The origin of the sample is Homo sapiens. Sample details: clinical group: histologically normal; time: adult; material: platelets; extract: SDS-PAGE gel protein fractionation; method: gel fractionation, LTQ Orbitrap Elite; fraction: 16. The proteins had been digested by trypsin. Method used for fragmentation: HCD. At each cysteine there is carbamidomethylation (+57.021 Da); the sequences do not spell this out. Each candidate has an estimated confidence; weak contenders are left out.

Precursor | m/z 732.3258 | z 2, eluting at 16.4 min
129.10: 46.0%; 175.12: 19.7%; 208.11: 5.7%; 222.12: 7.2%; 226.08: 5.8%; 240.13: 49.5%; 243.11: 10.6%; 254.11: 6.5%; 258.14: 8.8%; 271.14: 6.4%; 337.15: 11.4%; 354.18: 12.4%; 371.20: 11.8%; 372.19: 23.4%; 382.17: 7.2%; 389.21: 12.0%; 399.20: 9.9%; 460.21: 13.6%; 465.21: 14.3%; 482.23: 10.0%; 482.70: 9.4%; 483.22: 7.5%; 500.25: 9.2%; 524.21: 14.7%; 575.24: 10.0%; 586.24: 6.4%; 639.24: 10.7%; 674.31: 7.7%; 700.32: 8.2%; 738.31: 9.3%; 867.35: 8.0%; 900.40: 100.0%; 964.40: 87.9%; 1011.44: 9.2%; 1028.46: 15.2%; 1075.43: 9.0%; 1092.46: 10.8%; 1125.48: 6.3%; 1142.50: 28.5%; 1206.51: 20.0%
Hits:
#1 EKNQPEVDM[Oxidation]SDR: 99%
Elemental formula: C57H94N18O25S
Calculated mass: 1462.6358 Da
Precursor mass error: +0.8 ppm
Bonds covered: 8 of 11
Protein: Ras suppressor protein 1 (RSU1, Q15404)
Precursor neutral mass: 1462.637 Da
Residues the ladder does not order: E1-K2, M9-D11
Peak annotations:
mz,ion
900.40,y8-CH4SO
964.40,y8
240.13,b2-H2O
1142.50,y10-CH4SO
372.19,b3
1206.51,y10
175.12,y1
1028.46,y9-CH4SO
524.21,y4
460.21,y4-CH4SO
354.18,b3-H2O
371.20,int KNQ
1092.46,y9
639.24,y5
243.11,int NQ
482.23,b4-H2O
575.24,y5-CH4SO
482.70,y8 2+
738.31,y6
500.25,b4
1075.43,y9-NH3
258.14,b2
700.32,precursor-CH4SO 2+
867.35,y7
674.31,y6-CH4SO
483.22,b4-NH3